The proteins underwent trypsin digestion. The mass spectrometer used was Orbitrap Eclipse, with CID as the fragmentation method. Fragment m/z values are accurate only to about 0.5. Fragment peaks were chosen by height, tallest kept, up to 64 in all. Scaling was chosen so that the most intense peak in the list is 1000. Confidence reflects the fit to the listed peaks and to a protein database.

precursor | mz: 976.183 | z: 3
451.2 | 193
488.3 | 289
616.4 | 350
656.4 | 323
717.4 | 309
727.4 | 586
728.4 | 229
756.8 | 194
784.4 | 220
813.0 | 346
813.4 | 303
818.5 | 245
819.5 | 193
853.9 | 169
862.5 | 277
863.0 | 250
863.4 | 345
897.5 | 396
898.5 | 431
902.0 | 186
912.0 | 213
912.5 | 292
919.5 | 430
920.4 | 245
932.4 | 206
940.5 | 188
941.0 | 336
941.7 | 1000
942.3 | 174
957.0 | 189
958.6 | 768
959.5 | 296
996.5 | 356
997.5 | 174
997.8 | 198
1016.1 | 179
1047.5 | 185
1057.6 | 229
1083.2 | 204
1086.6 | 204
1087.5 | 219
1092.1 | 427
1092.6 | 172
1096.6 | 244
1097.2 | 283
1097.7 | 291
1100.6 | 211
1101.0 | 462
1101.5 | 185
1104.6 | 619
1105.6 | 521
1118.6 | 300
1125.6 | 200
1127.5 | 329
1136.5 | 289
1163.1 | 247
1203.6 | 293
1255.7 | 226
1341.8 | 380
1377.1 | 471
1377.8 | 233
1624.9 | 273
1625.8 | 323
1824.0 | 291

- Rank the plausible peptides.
  * TAIADLAAGLVEEGEAIVVGAGTTTQELAR - confident, 99%

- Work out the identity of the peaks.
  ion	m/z
y4	488.3
y5	616.4
b7	656.4
y6	717.4
b8	727.4
b8 isotope	728.4
b16++	756.8
b9	784.4
b17++	813.0
y7	818.5
b18++	862.5
b10	897.5
b19++	912.5
y8	919.5
y8 isotope	920.4
b20++	940.5
y19-H2O++	957.0
b11	996.5
b11 isotope	997.5
y10	1047.5
y11-H2O	1086.6
y11-NH3	1087.5
b24-H2O++	1096.6
a12	1097.7
y22++	1101.0
y11	1104.6
b12	1125.6
y23++	1136.5
y24-NH3++ or y24-H2O++	1163.1
y12	1203.6
b29++	1377.1
y28++	1377.8
b17	1624.9
b17 isotope	1625.8

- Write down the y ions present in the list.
  y4, y5, y6, y7, y8, y10, y11, y12, y22, y23 and y28.

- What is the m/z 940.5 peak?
  That's b20++ at m/z 940.5, in other words the first 20 residues (TAIADLAAGLVEEGEAIVVG), charge 2+.

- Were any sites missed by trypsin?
  No.

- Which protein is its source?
  Putative DeoR-family transcriptional regulator (KY5_5053, A0A291QED3), residues 68 to 97.